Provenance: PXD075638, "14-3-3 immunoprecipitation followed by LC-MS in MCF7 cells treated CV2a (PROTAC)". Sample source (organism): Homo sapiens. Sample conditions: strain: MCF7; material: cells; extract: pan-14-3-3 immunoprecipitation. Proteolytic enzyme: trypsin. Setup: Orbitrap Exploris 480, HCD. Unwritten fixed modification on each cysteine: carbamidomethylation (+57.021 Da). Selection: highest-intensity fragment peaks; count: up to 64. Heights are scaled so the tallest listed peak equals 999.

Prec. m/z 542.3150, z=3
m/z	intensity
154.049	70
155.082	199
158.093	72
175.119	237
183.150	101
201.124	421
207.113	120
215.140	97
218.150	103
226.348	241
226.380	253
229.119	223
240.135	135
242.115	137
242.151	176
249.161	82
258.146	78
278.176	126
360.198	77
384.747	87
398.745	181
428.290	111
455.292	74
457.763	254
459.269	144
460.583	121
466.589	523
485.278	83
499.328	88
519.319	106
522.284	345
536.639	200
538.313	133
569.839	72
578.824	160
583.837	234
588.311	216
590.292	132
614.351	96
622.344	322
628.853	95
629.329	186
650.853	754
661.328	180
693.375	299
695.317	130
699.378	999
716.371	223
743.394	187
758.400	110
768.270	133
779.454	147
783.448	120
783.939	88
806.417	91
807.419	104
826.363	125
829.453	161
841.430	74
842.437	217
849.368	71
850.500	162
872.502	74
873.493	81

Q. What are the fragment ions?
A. y1 (175.119) | b9++ (583.837) | y6 (716.371) | y5 (588.311) | prec-NH3+++ (536.639) | b6++ (398.745) | y7 (829.453) | b6-NH3 (779.454) | y4 (459.269) | b4-NH3 (538.313) | b4++ (278.176) | b8++ (519.319) | y3 (360.198) | b7++ (455.292) | y1-NH3 (158.093)

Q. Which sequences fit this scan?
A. RRLELQLQEVQGR (99%)